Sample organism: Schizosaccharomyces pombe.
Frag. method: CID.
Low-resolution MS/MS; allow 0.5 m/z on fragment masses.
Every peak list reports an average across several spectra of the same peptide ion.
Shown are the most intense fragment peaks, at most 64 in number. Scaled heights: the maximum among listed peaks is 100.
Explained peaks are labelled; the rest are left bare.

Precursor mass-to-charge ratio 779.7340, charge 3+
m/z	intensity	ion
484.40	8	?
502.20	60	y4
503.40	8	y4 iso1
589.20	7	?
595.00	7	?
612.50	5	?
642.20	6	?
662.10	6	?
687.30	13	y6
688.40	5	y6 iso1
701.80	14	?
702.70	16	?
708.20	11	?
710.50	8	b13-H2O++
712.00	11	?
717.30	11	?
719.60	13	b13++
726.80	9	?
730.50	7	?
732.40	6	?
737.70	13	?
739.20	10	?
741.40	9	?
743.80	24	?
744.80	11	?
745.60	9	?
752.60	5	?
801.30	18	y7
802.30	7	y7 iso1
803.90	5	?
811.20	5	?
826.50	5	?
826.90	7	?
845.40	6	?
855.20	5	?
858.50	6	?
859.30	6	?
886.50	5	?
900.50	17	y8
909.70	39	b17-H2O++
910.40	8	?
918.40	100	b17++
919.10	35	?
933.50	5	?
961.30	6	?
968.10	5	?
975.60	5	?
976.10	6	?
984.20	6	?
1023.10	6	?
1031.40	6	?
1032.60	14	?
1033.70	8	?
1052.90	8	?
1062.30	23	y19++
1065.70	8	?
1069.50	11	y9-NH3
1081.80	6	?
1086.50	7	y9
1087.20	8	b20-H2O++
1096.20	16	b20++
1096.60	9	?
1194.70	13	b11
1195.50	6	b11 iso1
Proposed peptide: TIPVFHSVEAIGWVNGQPEEK
P(correct): 99%
Mods: none
Molecular formula: C107H161N27O32
Bond coverage: 8 of 20
Protein match: Probable U3 small nucleolar RNA-associated protein 13 (utp13, Q9USN3)
Location: 226-246
Organism: Schizosaccharomyces pombe
Order taken from the database: T1-I2, P3-I11, G16-Q17, P18-E20